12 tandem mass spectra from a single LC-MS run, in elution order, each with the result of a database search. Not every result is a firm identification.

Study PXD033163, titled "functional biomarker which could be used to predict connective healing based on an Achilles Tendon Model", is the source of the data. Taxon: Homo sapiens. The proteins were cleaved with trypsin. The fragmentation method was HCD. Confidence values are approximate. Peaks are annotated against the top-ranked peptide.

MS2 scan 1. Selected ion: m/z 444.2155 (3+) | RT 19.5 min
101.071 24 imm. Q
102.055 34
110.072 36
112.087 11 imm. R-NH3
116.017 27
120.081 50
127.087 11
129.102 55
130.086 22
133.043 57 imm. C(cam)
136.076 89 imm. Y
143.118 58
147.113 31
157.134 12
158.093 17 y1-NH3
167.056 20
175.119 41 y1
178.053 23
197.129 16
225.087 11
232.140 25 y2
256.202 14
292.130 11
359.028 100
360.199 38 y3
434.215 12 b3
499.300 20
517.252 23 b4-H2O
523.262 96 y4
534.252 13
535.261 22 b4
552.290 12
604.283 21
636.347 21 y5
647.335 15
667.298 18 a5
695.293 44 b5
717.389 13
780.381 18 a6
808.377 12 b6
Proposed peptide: [+57.0215]-RYGTC[+57.0215]IYQGR, probability 70%

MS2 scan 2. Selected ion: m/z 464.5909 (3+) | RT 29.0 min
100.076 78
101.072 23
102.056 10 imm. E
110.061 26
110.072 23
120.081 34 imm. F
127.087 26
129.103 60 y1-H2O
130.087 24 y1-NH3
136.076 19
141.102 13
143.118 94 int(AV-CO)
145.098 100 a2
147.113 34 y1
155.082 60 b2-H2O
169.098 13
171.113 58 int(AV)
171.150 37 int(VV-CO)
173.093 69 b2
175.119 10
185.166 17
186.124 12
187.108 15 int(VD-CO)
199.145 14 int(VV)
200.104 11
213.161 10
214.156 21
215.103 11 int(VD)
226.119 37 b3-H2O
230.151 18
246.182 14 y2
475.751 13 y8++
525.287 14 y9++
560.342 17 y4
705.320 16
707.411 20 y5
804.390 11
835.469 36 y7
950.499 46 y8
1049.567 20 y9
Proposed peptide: ATAVVDGAFK[+57.0215]EVK, probability 45%; ATAVVDGAFKE[+57.0215]VK, probability 25%
These differ only in where the modification sits.

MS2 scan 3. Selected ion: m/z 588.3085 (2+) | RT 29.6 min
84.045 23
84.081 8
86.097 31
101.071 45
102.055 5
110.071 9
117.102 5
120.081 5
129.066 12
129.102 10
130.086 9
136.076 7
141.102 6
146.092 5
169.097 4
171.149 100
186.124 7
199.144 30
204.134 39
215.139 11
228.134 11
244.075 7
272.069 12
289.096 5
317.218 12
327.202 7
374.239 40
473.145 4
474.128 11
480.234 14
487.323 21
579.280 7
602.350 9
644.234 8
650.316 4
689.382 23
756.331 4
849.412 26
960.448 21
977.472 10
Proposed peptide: unassigned

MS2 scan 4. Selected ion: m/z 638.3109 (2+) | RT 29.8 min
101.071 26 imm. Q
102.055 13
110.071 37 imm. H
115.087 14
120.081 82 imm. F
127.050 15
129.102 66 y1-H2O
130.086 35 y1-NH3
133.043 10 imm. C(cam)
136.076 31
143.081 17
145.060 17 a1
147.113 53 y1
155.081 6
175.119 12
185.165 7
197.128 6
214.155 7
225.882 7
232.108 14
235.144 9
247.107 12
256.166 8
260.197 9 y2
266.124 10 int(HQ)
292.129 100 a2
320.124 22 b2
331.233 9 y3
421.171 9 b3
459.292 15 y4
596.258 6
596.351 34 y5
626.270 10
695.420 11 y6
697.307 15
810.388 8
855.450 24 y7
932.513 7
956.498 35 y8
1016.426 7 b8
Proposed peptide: [+57.0215]-DFTC[+57.0215]VHQALK, probability 60%; D[+57.0215]FTC[+57.0215]VHQALK, probability 10%
These differ only in where the modification sits.

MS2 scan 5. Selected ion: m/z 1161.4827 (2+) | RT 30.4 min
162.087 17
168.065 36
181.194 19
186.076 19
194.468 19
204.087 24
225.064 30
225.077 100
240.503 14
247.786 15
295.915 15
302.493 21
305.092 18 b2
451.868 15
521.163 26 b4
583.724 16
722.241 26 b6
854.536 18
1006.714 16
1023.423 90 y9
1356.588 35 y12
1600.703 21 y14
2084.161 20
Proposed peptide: [+57.0215]-SC[+57.0215]ESNSPFPVHPGTAEC[+57.0215]C[+57.0215]TK, probability 40%

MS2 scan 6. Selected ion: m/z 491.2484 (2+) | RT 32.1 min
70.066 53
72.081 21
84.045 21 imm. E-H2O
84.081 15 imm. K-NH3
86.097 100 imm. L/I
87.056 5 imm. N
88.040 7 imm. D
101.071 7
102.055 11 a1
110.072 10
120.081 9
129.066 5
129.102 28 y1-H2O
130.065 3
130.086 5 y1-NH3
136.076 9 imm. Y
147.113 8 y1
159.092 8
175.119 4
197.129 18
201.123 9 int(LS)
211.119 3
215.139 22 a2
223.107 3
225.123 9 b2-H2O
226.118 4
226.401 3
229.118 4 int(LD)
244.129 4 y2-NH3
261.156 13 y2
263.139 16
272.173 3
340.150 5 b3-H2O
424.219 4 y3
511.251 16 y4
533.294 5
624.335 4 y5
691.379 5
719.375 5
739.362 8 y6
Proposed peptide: ELDLSYNK, probability 99%
Chemical formula: C43H68N10O16
Cleavages seen: 6 of 7

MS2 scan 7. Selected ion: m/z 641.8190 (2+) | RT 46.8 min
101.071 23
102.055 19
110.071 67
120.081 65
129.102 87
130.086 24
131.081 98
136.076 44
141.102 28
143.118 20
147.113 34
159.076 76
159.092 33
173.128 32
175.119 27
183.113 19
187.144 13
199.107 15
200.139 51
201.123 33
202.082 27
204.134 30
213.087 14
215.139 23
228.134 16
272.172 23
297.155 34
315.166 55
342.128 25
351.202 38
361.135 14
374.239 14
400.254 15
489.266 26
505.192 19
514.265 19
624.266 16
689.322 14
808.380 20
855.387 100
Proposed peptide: unassigned

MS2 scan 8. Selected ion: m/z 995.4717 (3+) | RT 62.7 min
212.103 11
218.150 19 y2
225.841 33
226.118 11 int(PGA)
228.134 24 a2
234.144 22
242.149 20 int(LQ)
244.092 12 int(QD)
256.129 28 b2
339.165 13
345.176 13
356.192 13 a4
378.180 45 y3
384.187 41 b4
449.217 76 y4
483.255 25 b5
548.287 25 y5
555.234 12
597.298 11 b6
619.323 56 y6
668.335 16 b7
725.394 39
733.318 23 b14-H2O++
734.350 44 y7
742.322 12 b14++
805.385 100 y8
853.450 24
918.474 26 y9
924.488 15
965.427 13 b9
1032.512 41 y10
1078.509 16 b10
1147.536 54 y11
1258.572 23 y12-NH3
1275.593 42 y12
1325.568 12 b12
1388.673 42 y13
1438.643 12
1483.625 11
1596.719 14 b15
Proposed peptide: [+57.0215]-TPGAVNAC[+57.0215]HLSC[+57.0215]SALLQDNIADAVAC[+57.0215]AK, probability 60%

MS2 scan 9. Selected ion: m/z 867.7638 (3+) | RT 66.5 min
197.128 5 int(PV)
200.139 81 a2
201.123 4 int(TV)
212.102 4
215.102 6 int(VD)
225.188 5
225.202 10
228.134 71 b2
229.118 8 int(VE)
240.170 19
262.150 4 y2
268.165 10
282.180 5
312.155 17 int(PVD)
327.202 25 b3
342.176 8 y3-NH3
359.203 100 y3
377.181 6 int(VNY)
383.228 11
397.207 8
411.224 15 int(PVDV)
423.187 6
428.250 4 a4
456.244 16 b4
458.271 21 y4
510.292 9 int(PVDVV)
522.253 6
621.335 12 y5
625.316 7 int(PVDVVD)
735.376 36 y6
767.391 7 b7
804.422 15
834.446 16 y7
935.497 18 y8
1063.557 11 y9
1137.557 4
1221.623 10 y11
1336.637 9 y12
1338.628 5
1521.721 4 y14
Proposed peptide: [+57.0215]-GLVEPVDVVDNADGTQTVNYVPSR, probability 75%

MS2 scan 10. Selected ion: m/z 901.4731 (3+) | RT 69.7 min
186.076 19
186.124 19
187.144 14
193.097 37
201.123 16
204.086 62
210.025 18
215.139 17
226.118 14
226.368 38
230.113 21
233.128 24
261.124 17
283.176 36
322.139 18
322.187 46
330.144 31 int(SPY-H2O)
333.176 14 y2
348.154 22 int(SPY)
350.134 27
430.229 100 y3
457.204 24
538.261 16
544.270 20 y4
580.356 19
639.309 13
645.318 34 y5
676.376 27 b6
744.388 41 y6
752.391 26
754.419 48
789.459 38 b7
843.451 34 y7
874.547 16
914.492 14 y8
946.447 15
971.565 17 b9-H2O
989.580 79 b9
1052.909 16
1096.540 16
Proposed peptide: RYTIAALLSPYSYSTTAVVTNPK[+57.0215]E, probability 30%; RYTIAALLSPYSYSTTAVVTNPKE[+57.0215], probability 10%
These differ only in where the modification sits.

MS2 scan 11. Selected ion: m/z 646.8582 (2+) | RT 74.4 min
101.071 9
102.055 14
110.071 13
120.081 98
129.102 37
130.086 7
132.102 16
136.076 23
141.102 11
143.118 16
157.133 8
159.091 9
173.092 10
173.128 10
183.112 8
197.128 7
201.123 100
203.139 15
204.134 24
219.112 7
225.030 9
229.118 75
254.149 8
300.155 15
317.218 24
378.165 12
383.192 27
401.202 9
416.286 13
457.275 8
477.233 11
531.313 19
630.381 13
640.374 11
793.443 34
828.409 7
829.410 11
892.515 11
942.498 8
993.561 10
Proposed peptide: unknown

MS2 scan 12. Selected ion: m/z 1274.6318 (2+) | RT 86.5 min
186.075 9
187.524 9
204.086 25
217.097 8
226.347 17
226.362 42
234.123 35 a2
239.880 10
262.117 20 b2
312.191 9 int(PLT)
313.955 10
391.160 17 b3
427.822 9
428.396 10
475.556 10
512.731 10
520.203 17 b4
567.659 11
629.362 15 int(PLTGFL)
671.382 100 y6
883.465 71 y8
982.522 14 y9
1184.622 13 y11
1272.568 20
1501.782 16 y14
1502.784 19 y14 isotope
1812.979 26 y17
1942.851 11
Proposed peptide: [+57.0215]-GFEESEPLTGFLTTVPDGPTQLR, probability 40%